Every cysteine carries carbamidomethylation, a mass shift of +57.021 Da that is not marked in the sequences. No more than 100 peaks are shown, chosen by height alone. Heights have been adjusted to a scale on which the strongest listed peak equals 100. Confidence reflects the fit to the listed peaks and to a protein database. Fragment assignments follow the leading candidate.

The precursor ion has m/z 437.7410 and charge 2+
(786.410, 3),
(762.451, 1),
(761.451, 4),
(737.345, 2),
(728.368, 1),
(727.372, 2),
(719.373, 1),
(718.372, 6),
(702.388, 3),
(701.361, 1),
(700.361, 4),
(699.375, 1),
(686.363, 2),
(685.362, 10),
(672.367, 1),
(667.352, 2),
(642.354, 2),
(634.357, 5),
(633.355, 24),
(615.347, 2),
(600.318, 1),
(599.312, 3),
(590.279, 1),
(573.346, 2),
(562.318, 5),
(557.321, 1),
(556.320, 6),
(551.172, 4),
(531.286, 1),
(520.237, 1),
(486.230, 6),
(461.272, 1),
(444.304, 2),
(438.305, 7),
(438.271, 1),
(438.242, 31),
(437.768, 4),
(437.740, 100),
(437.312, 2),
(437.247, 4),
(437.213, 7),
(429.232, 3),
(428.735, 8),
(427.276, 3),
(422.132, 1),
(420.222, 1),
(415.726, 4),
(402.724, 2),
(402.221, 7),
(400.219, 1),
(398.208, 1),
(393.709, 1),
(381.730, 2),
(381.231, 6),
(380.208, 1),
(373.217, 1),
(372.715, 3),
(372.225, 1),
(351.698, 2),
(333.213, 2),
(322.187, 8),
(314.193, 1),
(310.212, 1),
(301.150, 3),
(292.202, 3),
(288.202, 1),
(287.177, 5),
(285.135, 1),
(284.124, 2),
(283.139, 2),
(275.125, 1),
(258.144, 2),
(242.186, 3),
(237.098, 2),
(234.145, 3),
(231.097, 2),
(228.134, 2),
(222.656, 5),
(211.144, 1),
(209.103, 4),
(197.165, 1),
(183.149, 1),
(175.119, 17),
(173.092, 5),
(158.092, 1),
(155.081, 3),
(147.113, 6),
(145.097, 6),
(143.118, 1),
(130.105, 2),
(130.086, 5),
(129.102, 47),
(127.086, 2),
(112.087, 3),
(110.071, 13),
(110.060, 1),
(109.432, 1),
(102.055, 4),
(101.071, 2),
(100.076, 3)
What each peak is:
175.119,y1 +R
444.304,y3 +LR
573.346,y4 +E
287.177,y4++
702.388,y5 +E
351.698,y5++
402.221,y6++ +T
173.092,b2 +AT
700.361,b6
158.092,y1-NH3
314.193,y2-NH3
427.276,y3-NH3
556.320,y4-NH3
685.362,y5-NH3
786.410,y6-NH3
393.709,y6-NH3++
155.081,b2-H2O
284.124,b3-H2O
145.097,a2
672.367,a6
428.735,precursor-H2O++
437.740,precursor++
102.055,imm. E
112.087,imm. R-NH3
402.724,y6++ iso1
429.232,precursor-H2O++ iso1
438.242,precursor++ iso1
557.321,y4-NH3 iso1
686.363,y5-NH3 iso1
701.361,b6 iso1
Peptide: ATEELRR
Certainty: 0.99
Mods: none
Monoisotopic mass: 873.4668 Da
Explained intensity: 49%
Order not shown by the fragments: L5-R6
Probable co-eluting peptide: LKATQVSK, charge 2, m/z 437.77; its peaks: y1 147.113, y2 234.145, b2 242.186, y3 333.213, y4 461.272, y5 562.318, y6 633.355, y7 761.451

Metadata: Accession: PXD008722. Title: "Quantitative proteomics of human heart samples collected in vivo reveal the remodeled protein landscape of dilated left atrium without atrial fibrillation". The biological source of the sample is Homo sapiens. Experimental condition: material: right atrium biopsy; clinical group: mitral valve regurgitation; fraction: 6. Proteins were digested with trypsin. Fragmentation by HCD; spectra measured on Q Exactive.